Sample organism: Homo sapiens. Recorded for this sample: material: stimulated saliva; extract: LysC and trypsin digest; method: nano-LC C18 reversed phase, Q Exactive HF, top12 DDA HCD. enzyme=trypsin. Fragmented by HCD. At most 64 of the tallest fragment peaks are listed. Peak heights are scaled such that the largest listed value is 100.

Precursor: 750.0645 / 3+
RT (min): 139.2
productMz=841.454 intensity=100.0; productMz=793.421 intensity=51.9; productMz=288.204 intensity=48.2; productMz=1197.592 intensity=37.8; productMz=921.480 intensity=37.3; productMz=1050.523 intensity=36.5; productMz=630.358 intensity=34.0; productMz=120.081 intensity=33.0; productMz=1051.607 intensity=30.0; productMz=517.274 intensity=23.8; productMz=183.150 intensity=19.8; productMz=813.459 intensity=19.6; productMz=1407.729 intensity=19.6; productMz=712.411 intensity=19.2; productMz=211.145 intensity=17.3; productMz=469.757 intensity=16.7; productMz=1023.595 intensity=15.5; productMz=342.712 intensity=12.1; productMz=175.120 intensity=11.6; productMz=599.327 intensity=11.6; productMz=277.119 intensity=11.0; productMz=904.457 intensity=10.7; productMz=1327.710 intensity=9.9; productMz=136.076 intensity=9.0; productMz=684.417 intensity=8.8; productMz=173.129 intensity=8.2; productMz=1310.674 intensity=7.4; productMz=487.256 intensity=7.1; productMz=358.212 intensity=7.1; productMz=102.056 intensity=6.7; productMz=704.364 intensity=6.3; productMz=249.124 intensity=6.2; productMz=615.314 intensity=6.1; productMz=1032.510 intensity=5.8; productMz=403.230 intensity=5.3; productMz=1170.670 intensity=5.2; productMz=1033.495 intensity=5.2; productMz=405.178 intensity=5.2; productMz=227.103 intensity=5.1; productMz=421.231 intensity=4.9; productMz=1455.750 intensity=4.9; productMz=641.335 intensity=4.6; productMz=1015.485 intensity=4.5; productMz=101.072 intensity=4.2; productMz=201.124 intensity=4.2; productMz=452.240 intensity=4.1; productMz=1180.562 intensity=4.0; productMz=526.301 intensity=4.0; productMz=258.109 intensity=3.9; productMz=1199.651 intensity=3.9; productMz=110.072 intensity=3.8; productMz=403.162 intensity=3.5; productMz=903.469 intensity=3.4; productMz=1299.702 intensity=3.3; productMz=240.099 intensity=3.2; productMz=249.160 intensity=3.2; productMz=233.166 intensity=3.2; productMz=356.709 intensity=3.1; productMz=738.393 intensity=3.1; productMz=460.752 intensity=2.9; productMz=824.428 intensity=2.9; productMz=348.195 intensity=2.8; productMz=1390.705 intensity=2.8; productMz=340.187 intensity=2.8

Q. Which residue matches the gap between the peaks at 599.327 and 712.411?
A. The gap equals 113.084 and corresponds to leucine or isoleucine (L/I), which has a residue mass of 113.084.

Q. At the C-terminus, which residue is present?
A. Arginine, i.e. R.

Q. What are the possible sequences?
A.
#1 TVRQNLEPLFEQYINN(deam)LR (confidence 0.99)

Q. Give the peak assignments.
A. 841.454: b7, 793.421: y6, 288.204: y2, 1197.592: y9, 921.480: y7, 1050.523: y8, 630.358: y5, 120.081: imm. F, 517.274: y4, 183.150: int PL-CO, 813.459: a7, 1407.729: y11, 712.411: b6, 211.145: int PL, 469.757: b8++, 175.120: y1, 599.327: b5, 277.119: int FE, 904.457: y7-NH3, 1327.710: b11, 136.076: imm. Y, 684.417: a6, 173.129: a2, 1310.674: y10, 487.256: int EPLF, 358.212: int PLF, 102.056: imm. E, 704.364: y11++, 249.124: int FE-CO, 615.314: int PLFEQ, 1032.510: y8-H2O, 403.230: y3, 1033.495: y8-NH3, 405.178: int FEQ, 227.103: int EP, 421.231: b7++, 1455.750: b12, 101.072: imm. Q, 201.124: b2, 1180.562: y9-NH3, 526.301: b9++, 258.109: int EQ, 1299.702: a11, 240.099: int EQ-H2O, 356.709: b6++, 460.752: b8-H2O++, 824.428: b7-NH3, 348.195: b6-NH3++, 1390.705: y11-NH3, 340.187: int LEP

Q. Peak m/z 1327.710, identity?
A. Peak at m/z 1327.710, assigned b11: the first 11 residues (TVRQNLEPLFE), charge 1+.

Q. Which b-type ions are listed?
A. b2, b5, b6, b7, b8, b9, b11 and b12.

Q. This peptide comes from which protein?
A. Keratin, type II cytoskeletal 5 (KRT5, P13647), residues 210 to 227 (not unique: other genes encoding it, 3).